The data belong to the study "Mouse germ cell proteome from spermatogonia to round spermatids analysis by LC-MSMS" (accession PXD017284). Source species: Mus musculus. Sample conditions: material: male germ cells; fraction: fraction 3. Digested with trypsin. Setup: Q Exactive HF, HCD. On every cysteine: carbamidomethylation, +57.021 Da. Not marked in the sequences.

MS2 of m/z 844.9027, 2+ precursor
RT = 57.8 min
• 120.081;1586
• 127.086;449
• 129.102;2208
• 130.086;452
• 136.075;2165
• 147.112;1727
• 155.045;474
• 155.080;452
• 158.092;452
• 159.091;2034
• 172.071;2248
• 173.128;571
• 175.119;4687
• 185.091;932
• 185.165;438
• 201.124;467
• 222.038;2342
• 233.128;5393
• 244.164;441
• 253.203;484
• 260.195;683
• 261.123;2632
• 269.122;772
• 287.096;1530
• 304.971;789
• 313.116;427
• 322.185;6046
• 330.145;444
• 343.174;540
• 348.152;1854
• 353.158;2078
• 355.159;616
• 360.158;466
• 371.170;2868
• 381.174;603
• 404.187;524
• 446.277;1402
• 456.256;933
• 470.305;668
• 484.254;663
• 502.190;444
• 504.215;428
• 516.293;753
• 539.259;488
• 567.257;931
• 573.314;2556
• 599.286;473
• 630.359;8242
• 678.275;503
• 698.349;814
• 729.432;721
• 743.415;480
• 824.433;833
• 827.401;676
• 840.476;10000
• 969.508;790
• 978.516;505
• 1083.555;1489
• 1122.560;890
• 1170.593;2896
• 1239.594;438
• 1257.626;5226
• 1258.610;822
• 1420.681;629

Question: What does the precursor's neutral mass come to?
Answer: The neutral mass is 1687.791 Da, from (m/z − 1.00728) × 2.

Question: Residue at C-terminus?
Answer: Arginine, R.

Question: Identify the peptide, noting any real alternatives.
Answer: GNPYSSNEPGIGPLMR (firm, 99%)

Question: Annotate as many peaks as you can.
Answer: y8 = 840.48, y12 = 1257.63, y1 = 175.12, y11 = 1170.59, y5 = 573.31, b2 = 172.07, immonium Y = 136.08, int. PYS = 348.15, y10 = 1083.56, y9 = 969.51, b3 = 269.12, y4 = 516.29, y13 = 1420.68, y7 = 743.42, b2-NH3 = 155.05, y1-NH3 = 158.09, b5-NH3 = 502.19, int. PYS-H2O = 330.15, y12-H2O = 1239.59

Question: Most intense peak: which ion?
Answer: m/z: 840.476 | Ion: y8 | Description: the last 8 residues (PGIGPLMR), charge 1+